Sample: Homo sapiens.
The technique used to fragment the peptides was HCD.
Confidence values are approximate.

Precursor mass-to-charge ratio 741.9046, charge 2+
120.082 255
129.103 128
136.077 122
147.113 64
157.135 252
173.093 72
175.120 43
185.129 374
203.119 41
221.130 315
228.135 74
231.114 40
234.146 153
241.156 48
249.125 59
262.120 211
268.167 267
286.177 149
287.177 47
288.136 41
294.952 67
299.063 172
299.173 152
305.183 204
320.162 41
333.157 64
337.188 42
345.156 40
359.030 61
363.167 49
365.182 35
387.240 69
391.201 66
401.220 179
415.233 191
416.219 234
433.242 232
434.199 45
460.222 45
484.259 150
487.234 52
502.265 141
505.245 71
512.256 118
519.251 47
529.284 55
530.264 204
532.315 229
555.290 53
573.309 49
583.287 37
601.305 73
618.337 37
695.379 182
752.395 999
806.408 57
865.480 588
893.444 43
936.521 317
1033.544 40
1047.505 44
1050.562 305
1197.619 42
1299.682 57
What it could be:
1. IATFNALGYVQASK (99%)
Molecular formula: C68H107N17O20; Calculated monoisotopic mass: 1481.7878 Da; Mass error: +4.6 ppm; Intensity explained: 79%; Bond coverage: 12 of 13; From protein: NudC domain-containing protein 1 (NUDCD1, Q96RS6); Observed mass: 1481.795 Da; Order not fixed by the main ion series: I1-A2
Annotation:
- y7+, 752.395
- y8+, 865.480
- b2+, 185.129
- y9+, 936.521
- int. TF-CO, 221.130
- b10+, 1050.562
- b3-H2O+, 268.167
- imm(F), 120.082
- a2+, 157.135
- y4-NH3+, 416.219
- b4+, 433.242
- y5+, 532.315
- int. FN, 262.120
- y3+, 305.183
- b5-NH3+, 530.264
- b4-H2O+, 415.233
- y6+, 695.379
- y2+, 234.146
- int. NAL, 299.173
- b3+, 286.177
- y1-H2O+, 129.103
- imm(Y), 136.077
- int. VQ, 228.135
- b6-NH3+, 601.305
- int. AT, 173.093
- int. YVQ, 391.201
- y1+, 147.113
- int. FNA, 333.157
- int. TF, 249.125
- b5-H2O+, 529.284
- int. TFN, 363.167
- y3-H2O+, 287.177
- y11+, 1197.619
- int. ATF, 320.162
- int. TFN-H2O, 345.156
- b10-NH3+, 1033.544
- int. TF-H2O, 231.114
- b6+, 618.337